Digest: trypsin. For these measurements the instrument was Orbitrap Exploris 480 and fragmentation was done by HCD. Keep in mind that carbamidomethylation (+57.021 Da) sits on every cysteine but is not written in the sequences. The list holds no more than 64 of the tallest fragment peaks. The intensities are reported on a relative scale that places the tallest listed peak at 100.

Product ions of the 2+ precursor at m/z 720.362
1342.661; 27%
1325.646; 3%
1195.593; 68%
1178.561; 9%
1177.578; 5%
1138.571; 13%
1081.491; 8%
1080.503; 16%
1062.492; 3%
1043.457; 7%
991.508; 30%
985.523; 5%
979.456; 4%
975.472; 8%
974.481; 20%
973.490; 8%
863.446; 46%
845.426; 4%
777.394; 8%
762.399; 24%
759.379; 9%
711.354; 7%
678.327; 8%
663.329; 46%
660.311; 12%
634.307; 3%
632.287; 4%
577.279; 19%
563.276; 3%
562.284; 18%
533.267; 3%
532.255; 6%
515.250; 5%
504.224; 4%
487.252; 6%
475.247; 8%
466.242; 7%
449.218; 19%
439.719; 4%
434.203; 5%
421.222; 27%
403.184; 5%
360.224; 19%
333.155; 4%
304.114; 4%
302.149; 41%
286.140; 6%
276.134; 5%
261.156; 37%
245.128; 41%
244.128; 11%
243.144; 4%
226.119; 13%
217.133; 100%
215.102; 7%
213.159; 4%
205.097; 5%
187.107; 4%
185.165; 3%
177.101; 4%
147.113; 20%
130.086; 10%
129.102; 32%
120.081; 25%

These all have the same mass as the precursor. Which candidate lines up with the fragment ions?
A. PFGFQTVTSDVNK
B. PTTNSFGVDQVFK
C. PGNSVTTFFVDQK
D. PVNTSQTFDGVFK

PFGFQTVTSDVNK (A). Per candidate, the matched b and y ions number 19 for A, 2 for B, 2 for C and 2 for D.

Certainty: 99%
Labelled peaks:
120.081 Imm-F
129.102 y1-H2O
130.086 y1-NH3
147.113 y1
177.101 FG-CO internal
187.107 DV-CO internal
205.097 FG internal
215.102 DV internal
217.133 a2
243.144 y2-H2O
244.128 y2-NH3
245.128 b2
261.156 y2
276.134 FQ internal
302.149 b3
304.114 TSD internal
333.155 GFQ internal
360.224 y3
403.184 VTSD internal
421.222 a4
434.203 GFQT internal
449.218 b4
475.247 y4
487.252 y9-H2O(2+)
562.284 y5
577.279 b5
660.311 b6-H2O
663.329 y6
678.327 b6
711.354 parent-H2O(2+)
759.379 b7-H2O
762.399 y7
777.394 b7
863.446 y8
973.490 y9-H2O
974.481 y9-NH3
991.508 y9
1062.492 b10-H2O
1080.503 b10
1138.571 y10
1177.578 y11-H2O
1178.561 y11-NH3
1195.593 y11
1325.646 y12-NH3
1342.661 y12